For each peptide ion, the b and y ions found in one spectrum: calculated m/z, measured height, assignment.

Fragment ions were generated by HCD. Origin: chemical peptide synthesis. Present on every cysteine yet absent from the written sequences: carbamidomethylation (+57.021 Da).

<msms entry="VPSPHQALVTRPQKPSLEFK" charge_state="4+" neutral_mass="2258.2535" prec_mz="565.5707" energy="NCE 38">
<mz>147.113 197.128 259.640 268.658 294.181 323.669 359.188 360.700 423.224 518.272 536.308 537.303 623.340 642.365 665.878 715.412 717.368 720.393 771.954 807.472 862.484 871.502 1073.599</mz>
<intensity>100 16 11 7 97 45 12 22 20 49 18 9 15 11 64 94 36 53 51 83 23 17 13</intensity>
<ann>"y(1)+" "b(2)+" "b(5)++" "y(4)++" "y(2)+" "b(6)++" "b(7)++" "y(6)++" "y(3)+" "b(5)+" "y(4)+" "y(9)++" "y(5)+" "b(12)++" "y(11)++" "y(12)++" "b(7)+" "y(6)+" "y(13)++" "y(14)++" "b(16)++" "y(15)++" "y(9)+"</ann>
</msms>

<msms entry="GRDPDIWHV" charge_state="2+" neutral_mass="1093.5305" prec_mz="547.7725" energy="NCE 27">
<mz>118.086 255.145 329.157 441.224 489.233 541.237 654.321 766.388 840.400</mz>
<intensity>8 59 13 8 52 25 20 8 100</intensity>
<ann>"y(1)+" "y(2)+" "b(3)+" "y(3)+" "b(8)++" "b(5)+" "b(6)+" "y(6)+" "b(7)+"</ann>
</msms>

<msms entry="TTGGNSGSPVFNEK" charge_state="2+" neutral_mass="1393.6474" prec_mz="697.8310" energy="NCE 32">
<mz>147.113 203.103 276.155 390.198 431.188 537.267 636.335 647.307 733.388 820.420 877.441 964.473 1078.516 1135.538 1192.559</mz>
<intensity>35 40 12 34 5 51 13 7 100 22 49 41 14 11 45</intensity>
<ann>"y(1)+" "b(2)+" "y(2)+" "y(3)+" "b(5)+" "y(4)+" "y(5)+" "y(13)++" "y(6)+" "y(7)+" "y(8)+" "y(9)+" "y(10)+" "y(11)+" "y(12)+"</ann>
</msms>

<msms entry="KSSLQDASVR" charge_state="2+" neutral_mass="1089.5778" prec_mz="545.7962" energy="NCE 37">
<mz>175.119 216.134 274.187 303.166 361.219 432.257 547.283 659.336 675.342 788.426 817.405 875.458 962.490</mz>
<intensity>32 9 4 4 5 48 31 8 37 21 1 57 100</intensity>
<ann>"y(1)+" "b(2)+" "y(2)+" "b(3)+" "y(3)+" "y(4)+" "y(5)+" "b(6)+" "y(6)+" "y(7)+" "b(8)+" "y(8)+" "y(9)+"</ann>
</msms>

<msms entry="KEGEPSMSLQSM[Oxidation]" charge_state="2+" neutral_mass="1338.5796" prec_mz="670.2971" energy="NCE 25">
<mz>166.053 253.085 258.145 315.166 381.144 423.687 444.209 480.229 494.228 541.262 544.258 581.260 587.774 628.294 712.300 759.334 799.332 846.366 896.385 959.450 1082.449 1087.509 1174.541</mz>
<intensity>38 100 5 2 18 1 56 3 7 3 4 10 8 6 3 21 2 14 39 28 2 54 13</intensity>
<ann>"y(1)+" "y(2)+" "b(2)+" "b(3)+" "y(3)+" "b(8)++" "b(4)+" "b(9)++" "y(4)+" "b(5)+" "b(10)++" "y(5)+" "b(11)++" "b(6)+" "y(6)+" "b(7)+" "y(7)+" "b(8)+" "y(8)+" "b(9)+" "y(10)+" "b(10)+" "b(11)+"</ann>
</msms>

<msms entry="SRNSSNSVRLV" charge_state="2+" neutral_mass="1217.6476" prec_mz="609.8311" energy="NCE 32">
<mz>118.086 231.170 244.140 358.183 367.165 387.271 445.215 486.340 494.750 532.247 551.292 566.315 573.372 646.290 687.415 733.322 774.447 832.391 861.479 975.522</mz>
<intensity>5 16 21 5 7 15 5 10 100 4 36 5 15 11 10 18 19 16 22 51</intensity>
<ann>"y(1)+" "y(2)+" "b(2)+" "b(3)+" "b(7)++" "y(3)+" "b(4)+" "y(4)+" "b(9)++" "b(5)+" "b(10)++" "y(10)++" "y(5)+" "b(6)+" "y(6)+" "b(7)+" "y(7)+" "b(8)+" "y(8)+" "y(9)+"</ann>
</msms>

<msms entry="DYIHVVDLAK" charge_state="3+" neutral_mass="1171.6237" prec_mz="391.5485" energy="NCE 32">
<mz>147.113 218.150 279.098 331.234 391.232 446.261 447.774 529.241 545.329 644.398 781.457</mz>
<intensity>82 62 3 43 100 33 15 4 44 71 11</intensity>
<ann>"y(1)+" "y(2)+" "b(2)+" "y(3)+" "y(7)++" "y(4)+" "y(8)++" "b(4)+" "y(5)+" "y(6)+" "y(7)+"</ann>
</msms>

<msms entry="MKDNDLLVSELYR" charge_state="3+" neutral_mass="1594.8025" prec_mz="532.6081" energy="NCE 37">
<mz>175.119 260.143 302.623 338.182 375.170 451.266 489.213 580.309 604.240 667.341 717.324 766.409 830.408 879.493 929.476</mz>
<intensity>20 3 3 10 2 26 1 19 20 100 23 53 15 12 1</intensity>
<ann>"y(1)+" "b(2)+" "b(5)++" "y(2)+" "b(3)+" "y(3)+" "b(4)+" "y(4)+" "b(5)+" "y(5)+" "b(6)+" "y(6)+" "b(7)+" "y(7)+" "b(8)+"</ann>
</msms>

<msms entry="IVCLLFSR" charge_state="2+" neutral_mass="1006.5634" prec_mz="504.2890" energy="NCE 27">
<mz>175.119 213.160 262.151 373.190 398.213 409.219 447.747 486.274 522.303 635.388 795.418 894.487</mz>
<intensity>3 21 3 17 16 15 7 5 25 24 100 14</intensity>
<ann>"y(1)+" "b(2)+" "y(2)+" "b(3)+" "y(6)++" "y(3)+" "y(7)++" "b(4)+" "y(4)+" "y(5)+" "y(6)+" "y(7)+"</ann>
</msms>

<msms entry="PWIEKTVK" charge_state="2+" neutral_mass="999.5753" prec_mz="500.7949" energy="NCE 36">
<mz>147.113 246.181 284.139 347.229 359.229 378.208 397.223 452.269 475.324 526.266 604.366 654.361 717.451 755.409 854.477 903.530</mz>
<intensity>36 16 100 35 1 3 15 6 34 9 46 5 95 5 1 64</intensity>
<ann>"y(1)+" "y(2)+" "b(2)+" "y(3)+" "y(6)++" "b(6)++" "b(3)+" "y(7)++" "y(4)+" "b(4)+" "y(5)+" "b(5)+" "y(6)+" "b(6)+" "b(7)+" "y(7)+"</ann>
</msms>

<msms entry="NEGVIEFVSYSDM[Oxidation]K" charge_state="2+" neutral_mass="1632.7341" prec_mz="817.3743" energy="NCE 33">
<mz>147.113 244.093 294.148 301.114 400.183 409.175 496.207 513.267 642.309 659.271 746.303 789.378 845.371 888.446 992.439 1121.482 1234.566 1333.634 1390.656</mz>
<intensity>3 100 23 92 36 7 19 3 2 13 32 1 15 1 17 21 24 2 7</intensity>
<ann>"y(1)+" "b(2)+" "y(2)+" "b(3)+" "b(4)+" "y(3)+" "y(4)+" "b(5)+" "b(6)+" "y(5)+" "y(6)+" "b(7)+" "y(7)+" "b(8)+" "y(8)+" "y(9)+" "y(10)+" "y(11)+" "y(12)+"</ann>
</msms>

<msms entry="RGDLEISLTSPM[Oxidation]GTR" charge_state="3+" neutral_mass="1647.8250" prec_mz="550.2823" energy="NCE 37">
<mz>175.119 214.130 240.615 276.167 286.145 289.142 329.157 332.658 333.188 342.687 386.203 442.241 480.223 493.269 571.283 577.276 664.308 684.367 765.356 771.400 878.440 884.484 965.472 985.531 1072.563</mz>
<intensity>6 1 1 1 2 29 15 4 8 1 6 19 6 2 100 34 19 29 27 36 4 10 3 1 1</intensity>
<ann>"y(1)+" "b(2)+" "y(4)++" "y(2)+" "b(5)++" "y(5)++" "b(3)+" "y(6)++" "y(3)+" "b(6)++" "b(7)++" "b(4)+" "y(4)+" "b(9)++" "b(5)+" "y(5)+" "y(6)+" "b(6)+" "y(7)+" "b(7)+" "y(8)+" "b(8)+" "y(9)+" "b(9)+" "b(10)+"</ann>
</msms>

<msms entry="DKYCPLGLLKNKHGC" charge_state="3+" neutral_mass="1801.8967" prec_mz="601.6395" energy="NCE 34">
<mz>179.048 236.070 244.129 284.115 308.137 332.642 372.185 373.129 389.184 407.193 417.694 428.727 485.269 501.224 513.779 567.223 570.321 615.267 618.848 664.276 698.863 715.895 743.362 777.360 780.395 784.424 812.935 834.381 856.446 947.466 969.530 1026.551 1060.550 1139.635 1188.645 1236.688</mz>
<intensity>28 31 33 1 3 2 14 61 20 24 3 13 3 13 18 18 9 38 100 4 54 2 42 2 40 2 1 10 26 9 6 25 3 5 2 22</intensity>
<ann>"y(1)+" "y(2)+" "b(2)+" "b(4)++" "y(5)++" "b(5)++" "y(6)++" "y(3)+" "b(6)++" "b(3)+" "b(7)++" "y(7)++" "y(8)++" "y(4)+" "y(9)++" "b(4)+" "y(10)++" "y(5)+" "y(11)++" "b(5)+" "y(12)++" "b(12)++" "y(6)+" "b(6)+" "y(13)++" "b(13)++" "b(14)++" "b(7)+" "y(7)+" "b(8)+" "y(8)+" "y(9)+" "b(9)+" "y(10)+" "b(10)+" "y(11)+"</ann>
</msms>

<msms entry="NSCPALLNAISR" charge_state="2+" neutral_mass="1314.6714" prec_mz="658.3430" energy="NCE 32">
<mz>175.119 202.082 262.151 362.113 375.235 393.745 446.272 459.166 477.790 530.203 557.805 560.315 643.287 673.399 786.483 857.520 954.573 1114.604</mz>
<intensity>2 6 4 21 2 1 3 1 11 1 9 12 1 20 12 10 100 6</intensity>
<ann>"y(1)+" "b(2)+" "y(2)+" "b(3)+" "y(3)+" "y(7)++" "y(4)+" "b(4)+" "y(9)++" "b(5)+" "y(10)++" "y(5)+" "b(6)+" "y(6)+" "y(7)+" "y(8)+" "y(9)+" "y(10)+"</ann>
</msms>